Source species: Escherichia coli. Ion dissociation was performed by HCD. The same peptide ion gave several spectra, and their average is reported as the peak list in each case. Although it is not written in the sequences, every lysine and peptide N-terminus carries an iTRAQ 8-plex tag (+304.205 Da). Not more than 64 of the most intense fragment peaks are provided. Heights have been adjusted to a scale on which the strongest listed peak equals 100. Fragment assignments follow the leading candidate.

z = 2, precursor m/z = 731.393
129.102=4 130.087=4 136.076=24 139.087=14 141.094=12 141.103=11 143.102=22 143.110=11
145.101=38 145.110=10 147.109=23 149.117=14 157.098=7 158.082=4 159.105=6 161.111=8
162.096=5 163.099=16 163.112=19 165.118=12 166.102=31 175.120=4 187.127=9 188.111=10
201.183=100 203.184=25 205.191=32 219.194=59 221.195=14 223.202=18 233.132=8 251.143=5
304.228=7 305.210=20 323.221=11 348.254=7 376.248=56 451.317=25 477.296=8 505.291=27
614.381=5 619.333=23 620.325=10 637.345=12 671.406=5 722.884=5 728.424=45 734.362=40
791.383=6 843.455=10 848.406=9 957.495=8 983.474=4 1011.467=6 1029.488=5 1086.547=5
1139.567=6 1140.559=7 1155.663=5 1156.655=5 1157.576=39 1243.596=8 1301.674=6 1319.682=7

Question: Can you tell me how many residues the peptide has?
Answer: It contains 8 residues.

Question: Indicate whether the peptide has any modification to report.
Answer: Yes, the peptide bears deamidation on N4.

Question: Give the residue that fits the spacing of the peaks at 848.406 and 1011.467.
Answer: Gap: 163.061 | Match: tyrosine (Y) | Residue mass: 163.063

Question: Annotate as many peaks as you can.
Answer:
| m/z | ion |
|---|---|
| 376.248 | b(1) |
| 728.424 | y(4) |
| 734.362 | b(4) |
| 505.291 | b(2) |
| 451.317 | y(1) |
| 136.076 | imm(Y) |
| 619.333 | b(3) |
| 305.210 | tag ion |
| 843.455 | y(5) |
| 848.406 | b(6) |
| 477.296 | a(2) |
| 957.495 | y(6) |
| 348.254 | a(1) |
| 1011.467 | b(7) |
| 791.383 | b(5) |
| 671.406 | y(3) |
| 614.381 | y(2) |
| 1086.547 | y(7) |
| 722.884 | prec-NH3 2+ |
| 983.474 | a(7) |

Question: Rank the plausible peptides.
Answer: AENN[Deamidated]GGYK, 99%

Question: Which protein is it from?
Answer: Fructose-bisphosphate aldolase class 1 (fbaB, P0A991), residues 241 to 248.